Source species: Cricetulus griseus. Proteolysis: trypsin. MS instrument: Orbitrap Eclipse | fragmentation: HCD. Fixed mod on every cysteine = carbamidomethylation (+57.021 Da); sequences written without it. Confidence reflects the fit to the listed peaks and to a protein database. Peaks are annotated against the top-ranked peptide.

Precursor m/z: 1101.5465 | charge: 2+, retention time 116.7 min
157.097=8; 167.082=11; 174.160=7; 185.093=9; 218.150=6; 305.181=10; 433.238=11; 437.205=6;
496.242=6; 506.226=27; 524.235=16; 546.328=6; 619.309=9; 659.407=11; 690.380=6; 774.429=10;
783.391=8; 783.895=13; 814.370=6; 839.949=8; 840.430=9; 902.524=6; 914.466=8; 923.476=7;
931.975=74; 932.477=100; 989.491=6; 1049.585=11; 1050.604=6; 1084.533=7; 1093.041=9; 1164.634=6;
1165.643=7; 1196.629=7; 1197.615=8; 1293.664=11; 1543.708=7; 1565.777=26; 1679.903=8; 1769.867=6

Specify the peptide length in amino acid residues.
20 residues in total.

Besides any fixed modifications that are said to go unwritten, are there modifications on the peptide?
Yes, it is modified: cyclisation to pyroglutamate on the N-terminus.

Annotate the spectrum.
{"218.15": "y2 +AK", "305.18": "y3 +S", "433.24": "y4 +Q", "546.33": "y5 +L", "659.41": "y6 +L", "774.43": "y7 +D", "902.52": "y8 +K", "1049.59": "y9 +F", "1164.63": "y10 +D", "1293.66": "y11 +E", "1565.78": "y14 +GSQ", "783.39": "y14^2", "839.95": "y15^2 +L", "931.98": "y17^2 +PS", "989.49": "y18^2 +D", "437.21": "b4", "524.24": "b5 +S", "1543.71": "b14", "1769.87": "b16 +LL", "923.48": "y17-NH3^2", "506.23": "b5-H2O", "619.31": "b6-H2O", "496.24": "a5", "1093.04": "parent-NH3^2", "157.10": "int PS-CO", "167.08": "int PS-H2O", "185.09": "int PS", "783.90": "y14^2 M+1", "932.48": "y17^2 M+1", "1165.64": "y10 M+1"}

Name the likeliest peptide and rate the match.
[Gln->pyro-Glu]-QIDPSLGSQEDFKDLLQSAK
Confidence: 0.99

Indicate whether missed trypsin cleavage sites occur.
Missed cleavages: 1; C-terminal to K13.

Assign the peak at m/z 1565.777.
What appears at m/z 1565.777 is y14, namely the last 14 residues (GSQEDFKDLLQSAK), charge 1+.

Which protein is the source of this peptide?
Amino acid transporter heavy chain SLC3A2 (A0A8C2QQ95), residues 213 to 232; it is shared, with other genes numbering 3.